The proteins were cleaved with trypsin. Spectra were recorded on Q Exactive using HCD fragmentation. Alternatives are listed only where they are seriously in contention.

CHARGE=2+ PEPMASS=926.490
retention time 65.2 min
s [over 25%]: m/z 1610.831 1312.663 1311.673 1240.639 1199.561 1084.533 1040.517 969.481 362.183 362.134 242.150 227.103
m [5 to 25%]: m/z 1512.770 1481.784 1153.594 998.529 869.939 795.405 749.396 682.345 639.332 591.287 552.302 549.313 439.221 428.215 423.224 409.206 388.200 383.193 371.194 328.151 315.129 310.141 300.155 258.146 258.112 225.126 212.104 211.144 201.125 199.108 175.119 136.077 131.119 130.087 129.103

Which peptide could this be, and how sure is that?
IQEGIASLAGYAEVFQR (confidence 99%)

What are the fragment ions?
| m/z | ion |
|---|---|
| 136.077 | Y immonium |
| 175.119 | y1 |
| 201.125 | internal SL |
| 225.126 | b2-NH3 |
| 242.150 | b2 |
| 300.155 | internal EGI |
| 315.129 | internal QEG |
| 371.194 | b3 |
| 428.215 | b4 |
| 549.313 | y4 |
| 682.345 | b7-NH3 |
| 749.396 | y6 |
| 869.939 | y16++ |
| 969.481 | y8 |
| 1040.517 | y9 |
| 1153.594 | y10 |
| 1240.639 | y11 |
| 1311.673 | y12 |
| 1481.784 | y14 |
| 1610.831 | y15 |

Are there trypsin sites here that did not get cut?
No.

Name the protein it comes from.
Propionyl-CoA carboxylase beta chain, mitochondrial (pccB, Q8T131), residues 181 to 197.

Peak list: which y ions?
y1, y4, y6, y8, y9, y10, y11, y12, y14, y15 and y16.

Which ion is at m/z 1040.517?
The peak at m/z 1040.517 belongs to y9, i.e. the last 9 residues (AGYAEVFQR), charge 1+.